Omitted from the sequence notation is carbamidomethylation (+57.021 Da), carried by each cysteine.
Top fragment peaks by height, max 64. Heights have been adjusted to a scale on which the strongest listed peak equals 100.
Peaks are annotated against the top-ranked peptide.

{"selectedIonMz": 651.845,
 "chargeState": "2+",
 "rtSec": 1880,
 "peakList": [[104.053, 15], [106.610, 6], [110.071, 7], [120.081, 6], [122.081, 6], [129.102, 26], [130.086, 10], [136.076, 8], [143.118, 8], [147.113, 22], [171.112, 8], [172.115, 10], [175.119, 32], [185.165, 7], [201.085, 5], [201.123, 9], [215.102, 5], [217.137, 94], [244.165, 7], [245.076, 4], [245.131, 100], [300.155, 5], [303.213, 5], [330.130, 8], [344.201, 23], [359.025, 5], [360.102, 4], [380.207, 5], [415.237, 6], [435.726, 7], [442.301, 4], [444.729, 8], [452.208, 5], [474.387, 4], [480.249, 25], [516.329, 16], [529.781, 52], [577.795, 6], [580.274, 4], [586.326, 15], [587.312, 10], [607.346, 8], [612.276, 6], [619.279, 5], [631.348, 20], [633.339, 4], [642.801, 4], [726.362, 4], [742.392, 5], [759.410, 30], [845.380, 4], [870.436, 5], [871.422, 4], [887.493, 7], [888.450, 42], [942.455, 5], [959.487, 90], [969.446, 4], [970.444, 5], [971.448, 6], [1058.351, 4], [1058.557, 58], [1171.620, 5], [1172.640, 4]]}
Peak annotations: y1 +R 175.119, y2 +K 303.213, y4 +NV 516.329, y5 +D 631.348, y6 +Q 759.410, y6(2+) 380.207, y7 +E 888.450, y7(2+) 444.729, y8 +A 959.487, y8(2+) 480.249, y9 +V 1058.557, y9(2+) 529.781, y10(2+) +L 586.326, b2 +ML 245.131, b3 +V 344.201, b4 +A 415.237, y7-H2O 870.436, y7-NH3 871.422, y7-H2O(2+) 435.726, y8-NH3 942.455, a2 217.137, int(VA-CO) 143.118, int(VA) 171.112, int(AE) 201.085, int(VAE) 300.155, imm(M) 104.053
Best match: MLVAEQDNVKR - 0.99
Modifications: none
Chemical formula: C54H95N17O18S
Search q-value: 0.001
Specificity: one end was not made by the enzyme

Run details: Material from Marchantia polymorpha was analysed. Thalli with rhizoids ground, urea/DTT extraction, chloroform-methanol precipitation, trypsin digest; pooled library SCX StageTip fractionation; EASY-nLC 1200 C18 nanoLC, Q Exactive Plus, data-dependent Top15 HCD. Recorded for this sample: run type: fraction series; material: thallus with rhizoids; pooled conditions: Tak-1, Tak-2, Mpfer-1, Mpmri-1; extract: strong cation exchange fractionation; fraction: SCX fraction 6. Protease: trypsin. Note that the data were acquired on Q Exactive Plus with HCD fragmentation.